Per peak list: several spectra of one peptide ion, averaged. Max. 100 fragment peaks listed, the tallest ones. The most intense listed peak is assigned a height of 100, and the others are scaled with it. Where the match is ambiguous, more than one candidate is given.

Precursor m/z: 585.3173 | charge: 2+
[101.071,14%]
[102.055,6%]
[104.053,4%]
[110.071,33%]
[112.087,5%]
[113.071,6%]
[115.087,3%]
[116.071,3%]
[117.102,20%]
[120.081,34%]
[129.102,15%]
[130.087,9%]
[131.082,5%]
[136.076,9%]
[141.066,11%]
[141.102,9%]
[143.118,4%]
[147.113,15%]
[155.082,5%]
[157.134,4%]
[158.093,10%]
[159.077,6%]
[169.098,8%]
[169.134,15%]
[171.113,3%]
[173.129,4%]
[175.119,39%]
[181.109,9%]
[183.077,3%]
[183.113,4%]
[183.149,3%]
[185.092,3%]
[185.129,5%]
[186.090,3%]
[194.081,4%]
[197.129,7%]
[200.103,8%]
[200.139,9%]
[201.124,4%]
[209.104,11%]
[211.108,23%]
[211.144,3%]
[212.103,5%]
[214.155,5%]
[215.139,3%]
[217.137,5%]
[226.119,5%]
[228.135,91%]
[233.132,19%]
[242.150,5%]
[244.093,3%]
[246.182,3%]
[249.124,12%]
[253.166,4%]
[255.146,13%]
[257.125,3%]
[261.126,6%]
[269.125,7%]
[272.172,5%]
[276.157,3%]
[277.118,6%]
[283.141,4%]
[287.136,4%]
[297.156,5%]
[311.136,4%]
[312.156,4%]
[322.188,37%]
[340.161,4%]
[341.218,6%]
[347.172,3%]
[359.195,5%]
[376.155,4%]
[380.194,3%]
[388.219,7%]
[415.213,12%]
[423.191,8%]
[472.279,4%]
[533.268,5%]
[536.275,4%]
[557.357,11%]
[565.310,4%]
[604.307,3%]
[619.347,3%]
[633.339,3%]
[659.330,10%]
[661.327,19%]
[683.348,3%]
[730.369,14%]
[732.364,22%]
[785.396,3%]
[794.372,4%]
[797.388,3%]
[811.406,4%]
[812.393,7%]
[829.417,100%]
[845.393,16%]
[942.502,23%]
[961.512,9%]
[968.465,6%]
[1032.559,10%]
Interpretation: VQLPAGATQER, near certain, 99%
Taxon: Escherichia coli | Residues the ladder does not order: V1-Q2, T8-E10
Annotation: 175.119 is y1, 533.268 is y4, 604.307 is y5, 661.327 is y6, 732.364 is y7, 829.417 is y8, 415.213 is y8^2+, 942.502 is y9, 228.135 is b2, 341.218 is b3, 158.093 is y1-NH3, 287.136 is y2-NH3, 811.406 is y8-H2O, 812.393 is y8-NH3, 211.108 is b2-NH3, 200.139 is a2, 200.103 is internal AGA, 226.119 is internal PAG, 297.156 is internal PAGA, 101.071 is immonium Q, 102.055 is immonium E, 112.087 is immonium R-NH3

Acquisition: The sample under study is from Escherichia coli. Peptides were fragmented with HCD.